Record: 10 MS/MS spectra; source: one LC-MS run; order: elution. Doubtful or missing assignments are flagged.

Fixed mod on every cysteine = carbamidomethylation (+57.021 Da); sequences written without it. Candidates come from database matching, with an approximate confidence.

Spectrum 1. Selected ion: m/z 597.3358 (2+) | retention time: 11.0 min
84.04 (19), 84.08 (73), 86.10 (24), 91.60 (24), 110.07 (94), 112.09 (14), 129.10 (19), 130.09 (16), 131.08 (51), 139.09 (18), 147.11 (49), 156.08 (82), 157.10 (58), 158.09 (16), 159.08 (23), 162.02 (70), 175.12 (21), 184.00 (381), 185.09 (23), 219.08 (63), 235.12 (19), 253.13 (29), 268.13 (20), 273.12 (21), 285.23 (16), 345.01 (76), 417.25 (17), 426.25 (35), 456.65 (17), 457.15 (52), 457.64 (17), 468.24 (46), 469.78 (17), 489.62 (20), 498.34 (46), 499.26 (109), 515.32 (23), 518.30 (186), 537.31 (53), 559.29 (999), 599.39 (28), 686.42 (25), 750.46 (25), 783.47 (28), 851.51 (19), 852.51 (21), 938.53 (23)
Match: no confident match

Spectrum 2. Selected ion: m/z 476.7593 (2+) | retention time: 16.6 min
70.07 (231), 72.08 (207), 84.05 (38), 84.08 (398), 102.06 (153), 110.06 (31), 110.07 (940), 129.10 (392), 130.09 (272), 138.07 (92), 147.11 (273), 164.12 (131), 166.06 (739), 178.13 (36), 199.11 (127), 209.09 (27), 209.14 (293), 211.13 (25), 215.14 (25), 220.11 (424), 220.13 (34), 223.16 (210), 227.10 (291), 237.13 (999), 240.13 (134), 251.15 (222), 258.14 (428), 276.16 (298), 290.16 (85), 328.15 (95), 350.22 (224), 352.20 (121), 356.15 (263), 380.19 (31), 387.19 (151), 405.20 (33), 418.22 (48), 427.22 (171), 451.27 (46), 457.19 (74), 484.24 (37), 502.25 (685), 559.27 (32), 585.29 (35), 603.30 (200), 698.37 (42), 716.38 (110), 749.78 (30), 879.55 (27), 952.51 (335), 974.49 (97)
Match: VHLTPEEK (99%)
Peak labels:
ion	m/z
P immonium	70.07
V immonium	72.08
E-H2O immonium	84.05
K-NH3 immonium	84.08
E immonium	102.06
H immonium	110.07
y1-H2O	129.10
y1-NH3	130.09
y1	147.11
internal TP	199.11
internal PE-H2O	209.09
a2	209.14
internal LT	215.14
internal HL-CO	223.16
internal PE	227.10
b2	237.13
internal HL	251.15
y2-H2O	258.14
y2	276.16
internal TPE	328.15
b3	350.22
internal HLT	352.20
internal PEE	356.15
y3-H2O	387.19
y3	405.20
y7-H2O 2+	418.22
y7 2+	427.22
b4	451.27
internal TPEE	457.19
y4-H2O	484.24
y4	502.25
y5-H2O	585.29
y5	603.30
y6-H2O	698.37
y6	716.38
parent	952.51

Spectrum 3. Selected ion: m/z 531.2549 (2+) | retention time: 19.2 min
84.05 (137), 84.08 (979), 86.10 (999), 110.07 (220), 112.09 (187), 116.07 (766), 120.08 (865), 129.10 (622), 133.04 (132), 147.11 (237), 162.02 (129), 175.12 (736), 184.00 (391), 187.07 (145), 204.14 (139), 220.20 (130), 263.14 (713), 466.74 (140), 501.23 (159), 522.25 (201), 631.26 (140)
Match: no confident match

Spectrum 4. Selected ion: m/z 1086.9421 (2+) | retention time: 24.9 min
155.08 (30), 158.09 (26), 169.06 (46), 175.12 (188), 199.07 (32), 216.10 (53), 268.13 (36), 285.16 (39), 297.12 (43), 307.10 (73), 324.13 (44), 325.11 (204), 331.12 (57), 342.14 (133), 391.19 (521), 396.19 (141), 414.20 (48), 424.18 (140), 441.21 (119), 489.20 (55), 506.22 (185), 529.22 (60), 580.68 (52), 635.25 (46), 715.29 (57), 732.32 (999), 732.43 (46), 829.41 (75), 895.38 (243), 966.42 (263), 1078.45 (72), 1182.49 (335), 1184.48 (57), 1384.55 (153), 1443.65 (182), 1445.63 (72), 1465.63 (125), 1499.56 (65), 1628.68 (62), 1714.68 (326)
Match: QGSSVSQDSDSEAYPEDSER (99%)
Peak labels:
ion	m/z
a2	158.09
b2-NH3	169.06
y1	175.12
internal SQ	216.10
internal SQD	331.12
b4-H2O	342.14
y3	391.19
b5-H2O	441.21
y4-NH3	489.20
y4	506.22
b6-NH3	529.22
y5	635.25
y6-NH3	715.29
y6	732.32
y7	895.38
y8	966.42
y10	1182.49
y12	1384.55
y13	1499.56
y15	1714.68

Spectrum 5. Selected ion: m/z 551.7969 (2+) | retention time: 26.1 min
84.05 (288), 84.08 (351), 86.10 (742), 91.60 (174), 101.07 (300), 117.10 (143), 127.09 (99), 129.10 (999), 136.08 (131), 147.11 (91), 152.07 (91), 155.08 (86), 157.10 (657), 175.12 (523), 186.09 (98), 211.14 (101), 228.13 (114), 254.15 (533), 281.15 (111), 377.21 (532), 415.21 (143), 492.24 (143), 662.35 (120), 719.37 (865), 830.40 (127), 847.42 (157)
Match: GVVQGGLDTTR (99%)
Peak labels:
ion	m/z
Q-NH3 immonium	84.05
L/I immonium	86.10
Q immonium	101.07
a2	129.10
b2	157.10
y1	175.12
internal QG	186.09
internal VQ	228.13
y3	377.21
y8-H2O 2+	415.21
y4	492.24
y6	662.35
y7	719.37
y8-NH3	830.40
y8	847.42

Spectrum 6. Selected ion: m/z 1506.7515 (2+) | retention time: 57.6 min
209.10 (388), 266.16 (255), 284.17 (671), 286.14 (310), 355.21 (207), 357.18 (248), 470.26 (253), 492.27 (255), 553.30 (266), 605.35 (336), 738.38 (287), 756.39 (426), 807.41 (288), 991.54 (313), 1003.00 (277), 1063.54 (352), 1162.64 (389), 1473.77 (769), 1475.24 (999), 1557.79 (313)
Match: VADALTNAVAHVDDM(+15.99)PNALSALSDLHAHK (90%)
Peak labels:
ion	m/z
internal AH	209.10
y2-H2O	266.16
y2	284.17
b3	286.14
y3	355.21
b4	357.18
b5	470.26
y4	492.27
b6-H2O	553.30
y5	605.35
b8-H2O	738.38
b8	756.39
y7	807.41
y9	991.54
b11	1063.54
b12	1162.64
y14	1473.77

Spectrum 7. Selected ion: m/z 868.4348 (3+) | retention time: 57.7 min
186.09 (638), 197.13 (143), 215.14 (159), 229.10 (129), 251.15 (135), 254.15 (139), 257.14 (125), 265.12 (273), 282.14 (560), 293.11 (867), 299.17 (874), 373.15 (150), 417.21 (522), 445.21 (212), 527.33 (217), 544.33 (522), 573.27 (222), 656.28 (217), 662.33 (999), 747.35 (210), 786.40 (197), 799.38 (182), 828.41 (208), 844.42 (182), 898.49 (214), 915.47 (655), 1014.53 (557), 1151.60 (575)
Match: QGLYELSASNFELHVAQGDHFIK (90%)
Peak labels:
ion	m/z
b2	186.09
internal LH	251.15
internal YE-CO	265.12
b3-NH3	282.14
internal YE	293.11
b3	299.17
b4-NH3	445.21
y4	544.33
b5-H2O	573.27
y7	844.42
y8	915.47
y9	1014.53
y10	1151.60

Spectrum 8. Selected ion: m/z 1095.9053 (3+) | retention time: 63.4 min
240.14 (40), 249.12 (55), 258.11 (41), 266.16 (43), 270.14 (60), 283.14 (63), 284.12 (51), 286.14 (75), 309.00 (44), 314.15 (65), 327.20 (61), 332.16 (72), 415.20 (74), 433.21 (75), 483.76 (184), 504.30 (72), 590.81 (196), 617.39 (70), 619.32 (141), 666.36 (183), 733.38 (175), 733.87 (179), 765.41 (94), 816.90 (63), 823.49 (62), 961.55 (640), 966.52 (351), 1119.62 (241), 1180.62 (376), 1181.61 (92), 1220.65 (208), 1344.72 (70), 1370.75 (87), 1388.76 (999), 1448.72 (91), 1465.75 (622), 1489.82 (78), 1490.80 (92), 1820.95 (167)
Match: RPIHLSFDVDGLDPSFTPATGTPVVGGLTYR (90%)
Peak labels:
ion	m/z
internal FT	249.12
internal TPA	270.14
internal DGL	286.14
internal PSF-H2O	314.15
internal VGGL	327.20
internal PSF	332.16
internal PSFT	433.21
b8 2+	483.76
b4	504.30
b10 2+	590.81
b5	617.39
b11 2+	619.32
y6	666.36
b13 2+	733.38
b13 2+ 13C	733.87
y7	765.41
b15-NH3 2+	816.90
y9	961.55
b8	966.52
y11	1119.62
b10	1180.62
y12	1220.65
y14-H2O	1370.75
y14	1388.76
b13-NH3	1448.72
b13	1465.75
y15	1489.82
y18	1820.95

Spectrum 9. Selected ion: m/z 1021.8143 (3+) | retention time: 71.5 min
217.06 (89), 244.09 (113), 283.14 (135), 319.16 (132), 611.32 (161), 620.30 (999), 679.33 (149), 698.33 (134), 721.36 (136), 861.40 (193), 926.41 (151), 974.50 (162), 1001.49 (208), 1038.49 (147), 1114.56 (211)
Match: GVFHGIENFINEASYM(+15.99)SILGM(+15.99)TPGFGDK (90%)
Peak labels:
ion	m/z
internal EN	244.09
y3	319.16
b6	611.32
y6	620.30
b12 2+	679.33
y7	721.36
y9-CH4SO	861.40
b9	1001.49
y10	1038.49
b10	1114.56

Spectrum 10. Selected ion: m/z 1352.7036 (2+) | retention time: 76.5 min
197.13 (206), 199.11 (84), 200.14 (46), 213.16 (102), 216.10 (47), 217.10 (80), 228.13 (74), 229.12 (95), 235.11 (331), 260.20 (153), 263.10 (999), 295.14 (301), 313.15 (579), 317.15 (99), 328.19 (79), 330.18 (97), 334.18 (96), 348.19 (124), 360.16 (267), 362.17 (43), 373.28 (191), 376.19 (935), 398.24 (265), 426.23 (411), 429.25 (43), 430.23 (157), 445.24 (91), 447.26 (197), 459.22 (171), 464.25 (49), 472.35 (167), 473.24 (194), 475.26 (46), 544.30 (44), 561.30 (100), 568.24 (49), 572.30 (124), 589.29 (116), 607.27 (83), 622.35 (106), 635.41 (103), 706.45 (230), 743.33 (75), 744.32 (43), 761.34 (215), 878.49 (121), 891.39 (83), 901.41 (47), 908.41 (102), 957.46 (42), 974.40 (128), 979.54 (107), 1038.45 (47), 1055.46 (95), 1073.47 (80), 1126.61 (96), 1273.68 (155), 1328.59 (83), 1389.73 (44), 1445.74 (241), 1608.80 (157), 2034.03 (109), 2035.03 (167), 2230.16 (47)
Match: FDLVPVPTNLYGDFFTGDAYVILK (99%)
Peak labels:
ion	m/z
internal VP	197.13
internal PT	199.11
internal NL-CO	200.14
internal LV	213.16
internal TN	216.10
internal NL	228.13
internal DL	229.12
a2	235.11
y2	260.20
b2	263.10
internal PTN-H2O	295.14
internal PTN	313.15
internal DLV	328.19
internal LYG	334.18
a3	348.19
y3	373.28
b3	376.19
internal PTNL	426.23
a4	447.26
y4	472.35
b4	475.26
b5	572.30
internal PVPTNL	622.35
y5	635.41
y6	706.45
y8	878.49
y9	979.54
y10	1126.61
y11	1273.68
y13	1445.74
y14	1608.80
y18	2034.03
y18 13C	2035.03
y20	2230.16

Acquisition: organism=Homo sapiens. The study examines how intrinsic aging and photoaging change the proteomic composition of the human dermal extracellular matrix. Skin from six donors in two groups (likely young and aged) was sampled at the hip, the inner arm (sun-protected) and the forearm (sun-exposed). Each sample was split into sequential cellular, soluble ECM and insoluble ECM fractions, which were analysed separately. Experimental condition: material: skin, inner arm (sun-protected); extract: cellular fraction (NaCl/CHAPS). Protein cleavage by trypsin. The instrument was LTQ Orbitrap Velos.